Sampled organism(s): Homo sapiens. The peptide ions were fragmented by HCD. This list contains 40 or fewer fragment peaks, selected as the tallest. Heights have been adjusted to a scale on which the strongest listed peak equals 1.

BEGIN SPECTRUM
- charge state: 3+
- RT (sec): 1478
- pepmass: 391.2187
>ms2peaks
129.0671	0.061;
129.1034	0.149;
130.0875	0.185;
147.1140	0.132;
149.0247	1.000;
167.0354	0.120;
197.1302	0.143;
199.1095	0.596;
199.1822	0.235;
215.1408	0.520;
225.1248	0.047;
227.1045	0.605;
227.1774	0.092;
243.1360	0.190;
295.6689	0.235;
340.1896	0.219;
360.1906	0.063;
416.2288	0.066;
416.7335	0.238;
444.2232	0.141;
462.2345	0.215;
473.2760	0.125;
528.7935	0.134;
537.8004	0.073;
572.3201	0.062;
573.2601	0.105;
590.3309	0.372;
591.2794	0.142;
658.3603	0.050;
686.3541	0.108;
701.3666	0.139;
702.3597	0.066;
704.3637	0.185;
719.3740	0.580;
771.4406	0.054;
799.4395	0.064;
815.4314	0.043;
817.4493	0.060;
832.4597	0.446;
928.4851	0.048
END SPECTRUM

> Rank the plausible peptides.
1) PEILEGRTEK (0.99)

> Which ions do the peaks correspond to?
m/z 129.1034: y1-H2O+
m/z 130.0875: y1-NH3+
m/z 147.1140: y1+
m/z 199.1095: a2+
m/z 199.1822: int(IL-CO)
m/z 215.1408: int(EI-CO)
m/z 225.1248: int(EI-H2O)
m/z 227.1045: b2+
m/z 227.1774: int(IL)
m/z 243.1360: int(EI)
m/z 295.6689: y5++
m/z 340.1896: b3+
m/z 360.1906: y6++
m/z 416.7335: y7++
m/z 444.2232: int(EGRT)
m/z 473.2760: y8++
m/z 528.7935: y9-H2O++
m/z 537.8004: y9++
m/z 572.3201: y5-H2O+
m/z 590.3309: y5+
m/z 701.3666: y6-H2O+
m/z 719.3740: y6+
m/z 815.4314: y7-NH3+
m/z 832.4597: y7+

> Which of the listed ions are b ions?
b2 and b3.

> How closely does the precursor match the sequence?
The m/z should be 391.2154 in theory, so the error is +8.4 ppm.